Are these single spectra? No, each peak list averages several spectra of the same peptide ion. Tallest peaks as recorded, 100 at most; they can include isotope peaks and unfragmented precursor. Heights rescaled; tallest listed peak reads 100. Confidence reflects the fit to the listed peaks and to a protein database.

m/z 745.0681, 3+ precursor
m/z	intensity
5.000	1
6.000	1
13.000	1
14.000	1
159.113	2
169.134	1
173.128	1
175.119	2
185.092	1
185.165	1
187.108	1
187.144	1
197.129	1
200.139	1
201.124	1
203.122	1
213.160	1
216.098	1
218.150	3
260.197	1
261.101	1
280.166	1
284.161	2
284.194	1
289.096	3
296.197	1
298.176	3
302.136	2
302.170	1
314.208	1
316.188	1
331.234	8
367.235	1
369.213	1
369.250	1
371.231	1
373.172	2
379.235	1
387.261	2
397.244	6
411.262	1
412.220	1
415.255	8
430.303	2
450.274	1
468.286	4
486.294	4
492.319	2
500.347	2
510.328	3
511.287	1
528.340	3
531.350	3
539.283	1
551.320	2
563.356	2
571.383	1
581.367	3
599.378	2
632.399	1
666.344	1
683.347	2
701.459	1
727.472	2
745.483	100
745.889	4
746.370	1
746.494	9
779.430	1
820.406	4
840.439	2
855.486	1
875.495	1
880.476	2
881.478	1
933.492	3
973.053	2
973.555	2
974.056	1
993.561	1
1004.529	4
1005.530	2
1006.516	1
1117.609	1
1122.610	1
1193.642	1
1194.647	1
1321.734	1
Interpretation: AGC(+57.02)PVSQVLKAEITLDYQLK
Assignment confidence: high
Monoisotopic mass: 2232.1824 Da
Backbone bonds with an ion: 10 of 19
Source protein: Peroxiredoxin OsmC (osmC, P0C0L2)
Location: 123-142
Order not shown by the fragments: A1-C3, P4-L9, Y17-Q18, L19-K20
What each peak is: 260.197 y2, 261.101 a3, 289.096 b3, 371.231 y3-NH3, 551.320 y4, 666.344 y5, 779.430 y6, 880.476 y7, 881.478 y7+i, 973.053 y17²⁺, 973.555 y17²⁺+i, 974.056 y17²⁺+2i, 993.561 y8, 1122.610 y9, 1193.642 y10, 1194.647 y10+i, 1321.734 y11

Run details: The sample is from Escherichia coli. The spectra were recorded with HCD fragmentation.